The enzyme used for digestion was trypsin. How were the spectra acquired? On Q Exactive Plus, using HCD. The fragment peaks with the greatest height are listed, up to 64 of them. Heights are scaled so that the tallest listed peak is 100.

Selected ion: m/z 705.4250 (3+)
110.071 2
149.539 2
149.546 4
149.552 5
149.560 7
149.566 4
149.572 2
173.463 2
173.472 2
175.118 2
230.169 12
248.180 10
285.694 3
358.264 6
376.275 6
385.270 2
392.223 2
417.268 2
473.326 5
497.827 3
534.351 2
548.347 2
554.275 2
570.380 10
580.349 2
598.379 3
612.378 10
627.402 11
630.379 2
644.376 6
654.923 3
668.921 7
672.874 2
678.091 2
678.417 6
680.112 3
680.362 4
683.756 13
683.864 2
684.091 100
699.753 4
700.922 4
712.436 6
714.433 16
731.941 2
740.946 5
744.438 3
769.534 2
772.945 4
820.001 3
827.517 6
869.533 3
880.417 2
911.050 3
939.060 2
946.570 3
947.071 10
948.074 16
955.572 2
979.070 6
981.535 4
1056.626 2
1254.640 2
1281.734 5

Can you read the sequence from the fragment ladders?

The precursor ion (m/z 705.4250, charge 3+) has a neutral mass of 2113.253 Da.

The y series is read from the C-terminus and starts from water plus a proton (19.018):
y1 376.275: +357.257 = K(+229.16)
y2 473.326: +97.051 = P
y3 570.380: +97.054 = P
y4 627.402: +57.022 = G
y5 714.433: +87.031 = S
y6 827.517: +113.084 = L/I
y7 955.572: +128.055 = Q
y8 1056.626: +101.054 = T
y10 1281.734: +225.108 = a gap consistent with P + Q
Between the last y ion and the whole peptide (MH+): 832.53 = a stretch of undetermined residues

So far the sequence reads <832.53><225.108>TQLSGPPK(+229.16), with masses in place of the unread parts. Any L could be I.

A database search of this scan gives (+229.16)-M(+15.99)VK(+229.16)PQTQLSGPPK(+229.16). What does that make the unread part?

(+229.16)-M(+15.99)VK(+229.16) accounts for the 832.53 gap (calc. 832.525).
PQ accounts for the 225.108 gap (calc. 225.111).
Whole peptide: calculated 2113.254 Da, measured 2113.253.

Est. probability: 99%
Fragment matches: precursor-64^3+ at 684.09 | y5 at 714.43 | intact tag at 230.17 | y4 at 627.40 | y3 at 570.38 | y6 at 827.52 | b7^2+ at 644.38 | y1-18 at 358.26 | y1 at 376.28 | y2 at 473.33 | y10 at 1281.73 | b8^2+ at 700.92 | b10^2+ at 772.95 | precursor-17^3+ at 699.75 | b9^2+ at 744.44 | y11^2+ at 820.00 | y12^2+ at 869.53 | y3^2+ at 285.69 | y8 at 1056.63 | y7 at 955.57 | b3^2+ at 417.27 | b6^2+ at 580.35 | b3-64 at 769.53